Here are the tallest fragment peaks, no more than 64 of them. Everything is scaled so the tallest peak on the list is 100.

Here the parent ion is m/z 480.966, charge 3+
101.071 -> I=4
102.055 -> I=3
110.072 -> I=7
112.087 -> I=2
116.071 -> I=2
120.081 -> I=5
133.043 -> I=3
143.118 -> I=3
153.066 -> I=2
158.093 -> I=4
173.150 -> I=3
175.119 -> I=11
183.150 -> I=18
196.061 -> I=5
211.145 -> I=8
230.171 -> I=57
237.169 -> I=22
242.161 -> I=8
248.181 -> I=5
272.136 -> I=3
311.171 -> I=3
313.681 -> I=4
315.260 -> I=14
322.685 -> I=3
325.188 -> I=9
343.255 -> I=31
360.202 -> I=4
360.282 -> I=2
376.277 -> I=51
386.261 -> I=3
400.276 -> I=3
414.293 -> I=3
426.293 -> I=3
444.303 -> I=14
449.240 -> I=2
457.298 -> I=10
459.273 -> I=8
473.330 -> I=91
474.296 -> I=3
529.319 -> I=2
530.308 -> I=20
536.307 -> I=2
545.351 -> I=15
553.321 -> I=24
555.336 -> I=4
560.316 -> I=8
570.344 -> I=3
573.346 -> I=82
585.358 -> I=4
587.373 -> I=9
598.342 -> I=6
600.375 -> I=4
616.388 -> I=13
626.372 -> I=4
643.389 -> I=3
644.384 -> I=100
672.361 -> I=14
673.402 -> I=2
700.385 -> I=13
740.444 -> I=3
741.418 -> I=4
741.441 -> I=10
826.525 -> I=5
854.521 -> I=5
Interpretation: [TMT6plex]-LTEAPLNPK[TMT6plex] (very high)
Modifications: a TMT 6/10/11-plex tag on the N-terminus and a TMT 6/10/11-plex tag on K9
Chemical formula: C60[13C]8H115N13[15N]2O18
Calculated mass: 1439.8754 Da
Intensity explained: 72%
Backbone bonds with an ion: 8 of 8
Specificity: one end was not made by the enzyme
Order not fixed by the main ion series: none
Fragment assignments: imm. E at 102.055; internal-PL-CO at 183.150; internal-PL at 211.145; cleaved tag at 230.171; y2^2+ at 237.169; a1 at 315.260; internal-PLN at 325.188; b1 at 343.255; y1 at 376.277; b2-H2O at 426.293; b2 at 444.303; y2 at 473.330; a3 at 545.351; b3-H2O at 555.336; y3-NH3 at 570.344; b3 at 573.346; y3 at 587.373; a4 at 616.388; b4-H2O at 626.372; b4 at 644.384; b5 at 741.441; a6 at 826.525; b6 at 854.521

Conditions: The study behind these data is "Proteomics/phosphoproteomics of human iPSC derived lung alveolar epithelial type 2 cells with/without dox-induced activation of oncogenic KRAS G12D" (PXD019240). Material from Homo sapiens was analysed. Experimental condition: strain: iPSC line with NKX2-1 GFP and SFTPC tdTomato reporters; material: iPSC-derived alveolar epithelial type 2 cells; genotype: doxycycline-inducible KRAS G12D in AAVS1; extract: whole proteome; tmt mix: doxycycline vs vehicle. The digestion used trypsin. Spectrometer: Q Exactive HF-X. Multiply charged fragments may be listed at their singly charged m/z, since the data were charge-deconvoluted.